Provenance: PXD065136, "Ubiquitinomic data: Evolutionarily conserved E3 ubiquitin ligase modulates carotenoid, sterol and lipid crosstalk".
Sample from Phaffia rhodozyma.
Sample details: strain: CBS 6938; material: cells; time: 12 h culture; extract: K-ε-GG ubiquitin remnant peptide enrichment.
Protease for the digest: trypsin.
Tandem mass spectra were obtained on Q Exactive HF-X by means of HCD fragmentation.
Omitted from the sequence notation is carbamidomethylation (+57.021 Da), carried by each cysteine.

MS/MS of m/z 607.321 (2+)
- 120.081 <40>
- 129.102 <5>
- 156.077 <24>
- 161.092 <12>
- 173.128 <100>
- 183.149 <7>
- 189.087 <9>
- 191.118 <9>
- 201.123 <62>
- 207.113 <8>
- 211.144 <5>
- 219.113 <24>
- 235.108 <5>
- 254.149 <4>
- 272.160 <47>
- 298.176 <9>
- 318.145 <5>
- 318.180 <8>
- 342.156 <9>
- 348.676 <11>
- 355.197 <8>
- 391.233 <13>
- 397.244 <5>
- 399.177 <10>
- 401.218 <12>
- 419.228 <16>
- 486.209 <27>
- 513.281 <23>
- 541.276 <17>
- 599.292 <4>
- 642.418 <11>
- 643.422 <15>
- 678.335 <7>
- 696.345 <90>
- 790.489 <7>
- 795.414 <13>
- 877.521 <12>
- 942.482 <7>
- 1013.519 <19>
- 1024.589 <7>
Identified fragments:
immonium F: 120.081
y1: 156.077
a2: 173.128
internal PI-CO: 183.149
internal AF-CO: 191.118
b2: 201.123
internal PI: 211.144
internal AF: 219.113
b3-H2O: 254.149
b3: 272.160
internal PIS: 298.176
internal VAF: 318.180
y2: 342.156
y6²⁺: 348.676
internal PISG: 355.197
a4: 391.233
internal VPIS: 397.244
y3: 399.177
b4-H2O: 401.218
b4: 419.228
y4: 486.209
internal PISGW: 541.276
y5: 599.292
y6-H2O: 678.335
y6: 696.345
y7: 795.414
y8: 942.482
y9: 1013.519
ID: TVAFVPISGWH
Confidence in the match: high
Alternative assignments: nothing close
Modifications: none
Chemical formula: C59H84N14O14
Matched intensity: 84%
Bond coverage: 9 of 10
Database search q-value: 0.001
Order not shown by the fragments: T1-V2